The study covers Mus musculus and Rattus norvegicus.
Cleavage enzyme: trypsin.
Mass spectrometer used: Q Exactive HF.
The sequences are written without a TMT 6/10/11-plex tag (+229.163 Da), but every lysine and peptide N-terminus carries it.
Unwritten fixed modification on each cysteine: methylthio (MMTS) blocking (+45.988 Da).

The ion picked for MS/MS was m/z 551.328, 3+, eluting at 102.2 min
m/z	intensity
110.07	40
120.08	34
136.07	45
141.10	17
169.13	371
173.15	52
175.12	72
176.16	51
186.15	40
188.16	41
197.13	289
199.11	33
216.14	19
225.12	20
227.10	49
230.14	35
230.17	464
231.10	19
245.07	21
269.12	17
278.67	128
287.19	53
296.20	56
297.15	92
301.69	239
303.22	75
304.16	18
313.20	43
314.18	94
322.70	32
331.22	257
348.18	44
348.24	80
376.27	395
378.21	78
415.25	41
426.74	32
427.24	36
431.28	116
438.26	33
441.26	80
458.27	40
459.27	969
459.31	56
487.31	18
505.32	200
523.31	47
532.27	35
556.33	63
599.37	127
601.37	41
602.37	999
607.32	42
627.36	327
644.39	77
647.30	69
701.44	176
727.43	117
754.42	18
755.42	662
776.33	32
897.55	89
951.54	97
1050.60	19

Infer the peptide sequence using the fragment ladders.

The precursor, m/z 551.328 with charge state 3+, has neutral mass 1650.962 Da.

y series, read from the C-terminus, starting from water plus a proton (19.018):
y1 376.27: +357.25 = K(+229.16)
y2 505.32: +129.05 = E
y3 602.37: +97.05 = P
y4 701.44: +99.07 = V
y6 897.55: +196.11 = a gap (could be P + V, in either order)
How far from the last y ion to MH+? 754.42 = an unresolved gap

b series | from N-terminus | start H+ (1.007):
b1 331.22: +330.21 = T with the terminal +229.16
b2 459.27: +128.05 = Q
b3 556.33: +97.06 = P
b4 627.36: +71.03 = A
b5 755.42: +128.06 = Q
b7 951.54: +196.12 = a gap (could be P + V, in either order)
b8 1050.60: +99.06 = V
Delta (MH+ - H2O - last b): 583.36 = an unresolved gap

Together the steps give TQPAQ<gap 196.12>VPEK, with each open stretch written as its mass.

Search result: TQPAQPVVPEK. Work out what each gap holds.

196.12 = PV (calculated 196.121)
Its calculated mass is 1650.971 Da, and the precursor gives 1650.962.

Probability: 0.99
Ions assigned: [(376.27, "y1"), (505.32, "y2"), (602.37, "y3"), (301.69, "y3^2+"), (701.44, "y4"), (897.55, "y6"), (331.22, "b1"), (459.27, "b2"), (556.33, "b3"), (627.36, "b4"), (755.42, "b5"), (951.54, "b7"), (1050.60, "b8"), (487.31, "y2-H2O"), (441.26, "b2-H2O"), (303.22, "a1"), (431.28, "a2"), (599.37, "a4"), (727.43, "a5"), (169.13, "int. PV-CO"), (197.13, "int. PV"), (199.11, "int. PE-CO"), (227.10, "int. PE"), (296.20, "int. PVV"), (297.15, "int. QPA"), (230.17, "intact tag")]